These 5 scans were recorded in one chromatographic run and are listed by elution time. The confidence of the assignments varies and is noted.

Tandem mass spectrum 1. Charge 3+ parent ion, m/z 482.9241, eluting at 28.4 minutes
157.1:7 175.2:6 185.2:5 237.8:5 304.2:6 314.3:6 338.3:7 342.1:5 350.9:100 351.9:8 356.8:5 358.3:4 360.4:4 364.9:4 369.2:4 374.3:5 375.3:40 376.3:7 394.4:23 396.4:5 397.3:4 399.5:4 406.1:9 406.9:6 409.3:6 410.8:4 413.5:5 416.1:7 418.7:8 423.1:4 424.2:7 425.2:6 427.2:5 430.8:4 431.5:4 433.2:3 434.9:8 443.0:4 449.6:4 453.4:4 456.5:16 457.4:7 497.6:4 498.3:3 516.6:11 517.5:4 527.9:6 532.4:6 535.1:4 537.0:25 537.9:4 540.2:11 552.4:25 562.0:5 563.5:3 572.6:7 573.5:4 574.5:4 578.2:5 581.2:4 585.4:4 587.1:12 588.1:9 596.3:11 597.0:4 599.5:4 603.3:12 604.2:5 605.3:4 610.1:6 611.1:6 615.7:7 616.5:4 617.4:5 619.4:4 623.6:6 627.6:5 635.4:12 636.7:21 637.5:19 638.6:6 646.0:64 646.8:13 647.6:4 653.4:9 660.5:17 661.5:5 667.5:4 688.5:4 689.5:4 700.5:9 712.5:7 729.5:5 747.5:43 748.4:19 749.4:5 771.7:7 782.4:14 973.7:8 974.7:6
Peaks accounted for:
mz,ion
175.2,y1 +R
304.2,y2 +E
375.3,y3 +A
603.3,y5 +EV
700.5,y6 +P
350.9,y6²⁺
394.4,y7²⁺ +S
596.3,y10²⁺ +KFE
646.0,y11²⁺ +V
660.5,b6
747.5,b7 +S
973.7,b9 +PE
537.0,b10²⁺ +V
585.4,y5-H2O
376.3,y3+i
604.2,y5+i
661.5,b6+i
748.4,b7+i
974.7,b9+i
Matches:
* GVVKFESPEVAER, firm
Residues whose order the peaks leave open: G1-V2, K4-E6

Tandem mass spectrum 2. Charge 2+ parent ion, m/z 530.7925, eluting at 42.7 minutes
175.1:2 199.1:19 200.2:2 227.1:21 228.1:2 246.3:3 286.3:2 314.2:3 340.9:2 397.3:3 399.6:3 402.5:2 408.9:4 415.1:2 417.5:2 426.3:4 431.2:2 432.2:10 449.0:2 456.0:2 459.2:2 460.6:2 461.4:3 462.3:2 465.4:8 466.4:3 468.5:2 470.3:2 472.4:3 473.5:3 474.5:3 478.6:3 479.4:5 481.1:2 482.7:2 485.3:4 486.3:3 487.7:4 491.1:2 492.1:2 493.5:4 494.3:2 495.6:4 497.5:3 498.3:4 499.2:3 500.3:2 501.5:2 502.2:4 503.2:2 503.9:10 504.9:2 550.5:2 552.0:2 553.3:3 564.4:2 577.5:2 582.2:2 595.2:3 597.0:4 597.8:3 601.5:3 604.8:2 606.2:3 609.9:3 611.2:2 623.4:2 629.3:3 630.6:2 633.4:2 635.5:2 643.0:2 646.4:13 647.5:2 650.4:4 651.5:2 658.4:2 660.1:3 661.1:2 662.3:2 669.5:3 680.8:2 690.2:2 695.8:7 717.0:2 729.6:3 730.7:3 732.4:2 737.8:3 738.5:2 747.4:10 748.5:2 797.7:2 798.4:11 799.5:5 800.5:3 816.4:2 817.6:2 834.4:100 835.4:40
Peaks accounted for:
mz,ion
432.2,y3 +WAR
646.4,y5 +DV
747.4,y6 +T
834.4,y7 +S
227.1,b2 +LI
314.2,b3 +S
816.4,y7-H2O
798.4,b7-NH3
199.1,a2
647.5,y5+i
748.5,y6+i
799.5,b7-NH3+i
835.4,y7+i
Matches:
* LISTDVWAR, firm
Residues whose order the peaks leave open: D5-V6, W7-R9

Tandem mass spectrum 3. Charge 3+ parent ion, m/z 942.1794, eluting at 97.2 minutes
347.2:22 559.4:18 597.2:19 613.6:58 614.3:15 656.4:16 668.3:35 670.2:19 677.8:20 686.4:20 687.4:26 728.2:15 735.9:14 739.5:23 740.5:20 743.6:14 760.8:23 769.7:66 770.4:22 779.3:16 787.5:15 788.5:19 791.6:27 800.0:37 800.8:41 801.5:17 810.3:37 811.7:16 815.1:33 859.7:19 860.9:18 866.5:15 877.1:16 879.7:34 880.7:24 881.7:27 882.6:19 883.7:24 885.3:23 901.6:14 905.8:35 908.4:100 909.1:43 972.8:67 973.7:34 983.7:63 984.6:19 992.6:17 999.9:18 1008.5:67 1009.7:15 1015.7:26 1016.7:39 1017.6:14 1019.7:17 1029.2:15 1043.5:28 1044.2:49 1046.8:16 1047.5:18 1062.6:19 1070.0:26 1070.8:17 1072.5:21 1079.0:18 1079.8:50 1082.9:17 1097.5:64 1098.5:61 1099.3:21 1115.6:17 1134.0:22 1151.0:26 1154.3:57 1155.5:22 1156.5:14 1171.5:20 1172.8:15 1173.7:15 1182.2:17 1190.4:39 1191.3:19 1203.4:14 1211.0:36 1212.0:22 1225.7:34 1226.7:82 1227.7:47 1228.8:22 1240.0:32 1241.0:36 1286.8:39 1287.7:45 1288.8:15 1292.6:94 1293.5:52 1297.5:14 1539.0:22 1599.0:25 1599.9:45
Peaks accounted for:
mz,ion
347.2,y3 +N(+0.98)GR
559.4,y5 +LV
687.4,y6 +Q
788.5,y7 +T
901.6,y8 +L
1016.7,y9 +D
1226.7,y11 +PI
1539.0,y14 +PSQ
877.1,y16²⁺ +VD
983.7,y18²⁺ +GR
656.4,y18³⁺
1097.5,y20²⁺ +DL
1154.3,y21²⁺ +I
1211.0,y22²⁺ +L
1292.6,y23²⁺ +Y
859.7,b7
1286.8,b11
735.9,b13²⁺ +PS
1599.0,b14 +Q
800.0,b14²⁺
1070.0,b19²⁺
1134.0,b20²⁺ +Q
1190.4,b21²⁺ +L
1240.0,b22²⁺ +V
1297.5,b23²⁺ +N(+0.98)
883.7,y8-H2O
1017.6,y9+i
1227.7,y11+i
Matches:
* LQYLIDLGRVDPSQPIDLTQLVN(+0.98)GR, good
Residues whose order the peaks leave open: L1-Q2, D6-L7, G8-R9, V10-D11, P12-S13, P15-I16, G24-R25

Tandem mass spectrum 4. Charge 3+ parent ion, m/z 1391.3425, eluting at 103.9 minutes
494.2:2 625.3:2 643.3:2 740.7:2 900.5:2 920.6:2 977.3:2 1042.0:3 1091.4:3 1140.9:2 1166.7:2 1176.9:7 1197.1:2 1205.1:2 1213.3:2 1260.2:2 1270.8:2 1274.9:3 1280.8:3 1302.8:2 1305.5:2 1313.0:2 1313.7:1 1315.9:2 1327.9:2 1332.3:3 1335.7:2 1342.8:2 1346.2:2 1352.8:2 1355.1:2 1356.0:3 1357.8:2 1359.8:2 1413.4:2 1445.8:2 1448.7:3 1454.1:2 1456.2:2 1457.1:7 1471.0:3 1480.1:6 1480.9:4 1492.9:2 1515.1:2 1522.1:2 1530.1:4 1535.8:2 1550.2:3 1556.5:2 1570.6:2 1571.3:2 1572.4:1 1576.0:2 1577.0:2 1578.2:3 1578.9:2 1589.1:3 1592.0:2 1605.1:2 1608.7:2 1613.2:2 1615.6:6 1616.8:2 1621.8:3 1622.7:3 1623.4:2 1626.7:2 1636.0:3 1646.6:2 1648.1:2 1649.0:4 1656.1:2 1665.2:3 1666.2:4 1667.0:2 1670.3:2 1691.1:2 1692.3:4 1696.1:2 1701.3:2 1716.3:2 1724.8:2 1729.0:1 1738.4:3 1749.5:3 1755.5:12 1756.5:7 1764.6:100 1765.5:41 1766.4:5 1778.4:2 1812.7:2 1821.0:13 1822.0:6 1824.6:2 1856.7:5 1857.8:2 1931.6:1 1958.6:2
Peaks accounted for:
mz,ion
900.5,y8
1042.0,y19²⁺
1327.9,y24²⁺
1621.8,y29²⁺
1764.6,y32²⁺ +PTS
1821.0,y33²⁺ +L
1856.7,y34²⁺ +A
1636.0,b30²⁺
1755.5,y32-H2O²⁺
Matches:
* EQNSALPTSSQDEELMEVVEKSEEPAGQ(+0.98)ILSHLSSELK at M+2, tentative
* EQNSALPTSSQ(+0.98)DEELMEVVEKSEEPAGQILSHLSSELK at M+2, tentative

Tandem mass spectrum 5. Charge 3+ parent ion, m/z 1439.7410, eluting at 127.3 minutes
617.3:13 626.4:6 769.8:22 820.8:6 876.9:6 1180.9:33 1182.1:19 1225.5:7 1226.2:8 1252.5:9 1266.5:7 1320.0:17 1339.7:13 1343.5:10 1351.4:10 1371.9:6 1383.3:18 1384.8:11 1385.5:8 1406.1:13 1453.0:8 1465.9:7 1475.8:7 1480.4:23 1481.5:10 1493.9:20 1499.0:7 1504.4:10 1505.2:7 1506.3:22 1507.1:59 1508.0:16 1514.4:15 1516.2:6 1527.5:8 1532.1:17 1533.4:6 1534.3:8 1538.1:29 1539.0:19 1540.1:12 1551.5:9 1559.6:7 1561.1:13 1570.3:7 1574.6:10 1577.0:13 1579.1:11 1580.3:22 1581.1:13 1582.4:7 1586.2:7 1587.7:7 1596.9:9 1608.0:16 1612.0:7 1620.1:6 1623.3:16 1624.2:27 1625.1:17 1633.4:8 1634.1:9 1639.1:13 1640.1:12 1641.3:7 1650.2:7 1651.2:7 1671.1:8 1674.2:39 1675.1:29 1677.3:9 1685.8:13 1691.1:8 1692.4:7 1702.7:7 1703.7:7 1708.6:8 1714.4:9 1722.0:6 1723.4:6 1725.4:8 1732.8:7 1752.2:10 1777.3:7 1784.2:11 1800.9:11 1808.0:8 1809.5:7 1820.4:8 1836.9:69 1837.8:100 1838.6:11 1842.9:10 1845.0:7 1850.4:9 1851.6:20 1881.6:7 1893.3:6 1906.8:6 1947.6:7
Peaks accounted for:
mz,ion
1180.9,y11
1538.1,y14 +PFL
1639.1,y15 +T
1752.2,y16 +I
1320.0,y24²⁺
1506.3,y27²⁺ +FPE
1580.3,y28²⁺ +F
1623.3,y29²⁺ +S
1674.2,y30²⁺ +T
1723.4,y31²⁺ +V
1836.9,y33²⁺ +PE
626.4,b6-H2O
1608.0,b29-H2O²⁺
1539.0,y14+i
1640.1,y15+i
Matches:
* GIQESEPEVTSFFPEPDDVESLMITPFLPVVAFGRPLPK at M+2, good
Residues whose order the peaks leave open: G1-E6, P7-E8, F13-E15, P16-M23, P26-L28, P29-K39

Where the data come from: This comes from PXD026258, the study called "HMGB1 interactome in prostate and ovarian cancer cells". Organism of origin: Homo sapiens. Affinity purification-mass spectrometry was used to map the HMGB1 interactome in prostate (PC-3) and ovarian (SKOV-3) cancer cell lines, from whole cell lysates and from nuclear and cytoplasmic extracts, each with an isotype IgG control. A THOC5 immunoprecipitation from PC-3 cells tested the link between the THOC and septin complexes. Cleavage enzyme: trypsin. Recorded with CID fragmentation (instrument: LTQ Orbitrap Velos). Expect fragment mass errors of up to 0.5 m/z.